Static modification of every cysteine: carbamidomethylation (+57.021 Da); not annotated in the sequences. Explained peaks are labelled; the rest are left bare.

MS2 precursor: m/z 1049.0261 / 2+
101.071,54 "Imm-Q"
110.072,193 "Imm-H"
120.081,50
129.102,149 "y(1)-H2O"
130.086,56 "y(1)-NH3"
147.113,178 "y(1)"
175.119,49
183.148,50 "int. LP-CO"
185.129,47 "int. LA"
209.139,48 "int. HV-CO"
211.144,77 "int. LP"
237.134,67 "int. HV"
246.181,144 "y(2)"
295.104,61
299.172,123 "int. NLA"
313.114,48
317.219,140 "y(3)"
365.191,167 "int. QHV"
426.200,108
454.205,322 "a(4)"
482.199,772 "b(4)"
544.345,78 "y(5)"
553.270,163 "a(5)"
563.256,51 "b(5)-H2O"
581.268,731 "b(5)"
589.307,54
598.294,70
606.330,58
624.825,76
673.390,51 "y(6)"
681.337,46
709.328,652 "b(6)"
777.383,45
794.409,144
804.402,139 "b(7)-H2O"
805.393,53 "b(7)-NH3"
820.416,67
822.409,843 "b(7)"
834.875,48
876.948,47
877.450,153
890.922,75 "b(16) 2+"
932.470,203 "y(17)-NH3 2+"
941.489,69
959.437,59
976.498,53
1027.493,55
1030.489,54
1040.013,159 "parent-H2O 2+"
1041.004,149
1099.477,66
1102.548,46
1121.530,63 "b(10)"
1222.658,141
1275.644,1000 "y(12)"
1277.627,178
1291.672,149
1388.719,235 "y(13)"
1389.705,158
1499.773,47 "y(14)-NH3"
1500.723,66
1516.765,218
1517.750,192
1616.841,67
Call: TDQHVQLPMAMTAENLAVK
ID confidence: firm
Other possibilities: none found
Molecular formula: C89H149N25O29S2; Monoisotopic mass: 2096.0394 Da; Source protein: 3-ketoacyl-CoA thiolase, mitochondrial (ACAA2, P42765); Position in protein: 153-171; Organism: Homo sapiens

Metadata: The sample was prepared from Homo sapiens. Frag. method: HCD.